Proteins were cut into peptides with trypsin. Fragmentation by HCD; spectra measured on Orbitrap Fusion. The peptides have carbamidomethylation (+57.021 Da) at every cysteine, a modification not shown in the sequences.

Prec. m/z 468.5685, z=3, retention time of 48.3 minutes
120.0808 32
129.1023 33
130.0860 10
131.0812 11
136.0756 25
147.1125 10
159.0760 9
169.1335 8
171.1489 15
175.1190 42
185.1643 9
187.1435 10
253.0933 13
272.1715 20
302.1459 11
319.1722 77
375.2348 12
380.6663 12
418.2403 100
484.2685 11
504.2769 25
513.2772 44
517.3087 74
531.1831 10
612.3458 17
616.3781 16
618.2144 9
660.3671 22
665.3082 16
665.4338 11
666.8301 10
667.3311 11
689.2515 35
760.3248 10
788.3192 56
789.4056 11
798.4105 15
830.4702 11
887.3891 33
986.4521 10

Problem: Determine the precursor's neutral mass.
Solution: From (m/z − 1.00728) × 3 we get 1402.684 Da.

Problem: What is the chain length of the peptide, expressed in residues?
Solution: Its length is 13 residues.

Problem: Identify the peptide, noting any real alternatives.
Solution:
* ASYDHDVVVVGSR, confident, 99%

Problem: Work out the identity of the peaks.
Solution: a2 (131.0812); Y immonium (136.0756); b2 (159.0760); y1 (175.1190); internal DH (253.0933); y3-NH3 (302.1459); y3 (319.1722); y4 (418.2403); y9 2+ (484.2685); y5 (517.3087); internal YDHD (531.1831); y6 (616.3781); y12 2+ (666.8301); y12 2+ M+1 (667.3311); b6 (689.2515); a7 (760.3248); b7 (788.3192); y8 (830.4702); b8 (887.3891); b9 (986.4521)

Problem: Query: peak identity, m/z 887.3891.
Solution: That's b8 at m/z 887.3891, in other words the first 8 residues (ASYDHDVV), charge 1+.

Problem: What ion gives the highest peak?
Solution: The peak at m/z 418.2403 comes from y4, that is, the last 4 residues (VGSR), charge 1+.

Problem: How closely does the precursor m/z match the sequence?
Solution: With a calculated m/z of 468.5686, the error comes to -0.3 ppm.

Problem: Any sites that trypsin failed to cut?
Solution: No, none.